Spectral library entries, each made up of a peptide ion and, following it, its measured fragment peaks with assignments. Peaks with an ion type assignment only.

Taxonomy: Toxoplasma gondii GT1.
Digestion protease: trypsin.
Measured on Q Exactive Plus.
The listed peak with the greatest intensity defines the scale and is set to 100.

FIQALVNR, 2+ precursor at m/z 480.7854
72.08 | 13 "imm(V)"
84.04 | 16 "imm(Q-NH3)"
86.10 | 93 "imm(L/I)"
101.07 | 28 "imm(Q)"
112.09 | 1 "imm(R-NH3)"
120.08 | 83 "imm(F)"
158.09 | 1 "y1-NH3"
172.11 | 3 "int. QA-CO"
175.12 | 16 "y1"
185.13 | 1 "int. AL"
200.10 | 6 "int. QA"
233.16 | 100 "a2"
242.15 | 6 "int. IQ"
251.16 | 3 "y4^2"
261.16 | 16 "b2"
272.13 | 9 "y2-NH3"
289.16 | 14 "y2"
313.19 | 6 "int. IQA"
388.23 | 20 "y3"
389.22 | 8 "b3"
460.25 | 1 "b4"
501.31 | 22 "y4"
572.35 | 53 "y5"
683.38 | 16 "y6-NH3"
700.41 | 74 "y6"
813.50 | 2 "y7"
Assignment confidence: 0.99

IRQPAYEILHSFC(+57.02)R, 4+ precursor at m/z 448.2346
136.08 | 76 "imm(Y)"
175.12 | 26 "y1"
199.63 | 10 "b3^2"
248.15 | 7 "b4^2"
253.16 | 9 "b2-NH3"
270.19 | 21 "b2"
344.65 | 8 "y5-H2O^2"
353.66 | 35 "y5^2"
398.25 | 100 "b3"
406.20 | 8 "int. YEI"
466.74 | 8 "y7^2"
522.26 | 8 "y8-H2O^2"
531.26 | 6 "y8^2"
566.34 | 21 "b5"
569.25 | 57 "y4"
612.80 | 10 "y9^2"
706.31 | 46 "y5"
819.39 | 26 "y6"
Assignment confidence: 0.99

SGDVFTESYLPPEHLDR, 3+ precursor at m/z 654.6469
136.08 | 20 "imm(Y)"
145.06 | 6 "b2"
175.12 | 23 "y1"
187.11 | 6 "int. DV-CO"
203.10 | 3 "int. TE-CO"
213.09 | 3 "int. TE-H2O"
215.10 | 4 "int. DV"
231.10 | 5 "int. TE"
249.12 | 4 "int. FT"
251.10 | 4 "int. SY"
260.09 | 57 "b3"
331.16 | 12 "a4"
359.15 | 10 "b4"
383.70 | 6 "y6^2"
432.22 | 58 "y7^2"
540.28 | 5 "y4"
689.32 | 10 "int. PPEHLD"
766.39 | 27 "y6"
846.41 | 4 "y7-NH3"
863.43 | 100 "y7"
976.52 | 14 "y8"
1139.57 | 5 "y9"
1226.60 | 4 "y10"
Assignment confidence: 0.99

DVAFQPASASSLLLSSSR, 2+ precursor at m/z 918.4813
187.11 | 9 "a2"
191.12 | 4 "int. AF-CO"
215.10 | 27 "b2"
219.11 | 9 "int. AF"
276.13 | 12 "int. FQ"
286.14 | 47 "b3"
347.17 | 5 "int. AFQ"
349.19 | 2 "y3"
433.21 | 9 "b4"
436.22 | 4 "y4"
549.30 | 3 "y5"
638.34 | 7 "y13^2"
662.39 | 3 "y6"
693.37 | 7 "y14-H2O^2"
775.46 | 3 "y7"
949.53 | 4 "y9"
1020.56 | 4 "y10"
1107.60 | 8 "y11"
1178.63 | 3 "y12"
1275.69 | 100 "y13"
1386.71 | 4 "y14-NH3"
1403.74 | 8 "y14"
Assignment confidence: 0.99

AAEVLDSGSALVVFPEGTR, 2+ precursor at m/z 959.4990
143.08 | 27 "b2"
175.12 | 17 "y1"
272.12 | 69 "b3"
333.19 | 18 "y3"
371.19 | 18 "b4"
559.28 | 100 "y5"
599.29 | 18 "b6"
706.36 | 61 "y6"
805.42 | 92 "y7"
883.41 | 22 "b10-H2O"
904.49 | 62 "y8"
1232.66 | 34 "y12"
1319.70 | 33 "y13"
1434.71 | 63 "y14"
1547.80 | 35 "y15"
Assignment confidence: 0.99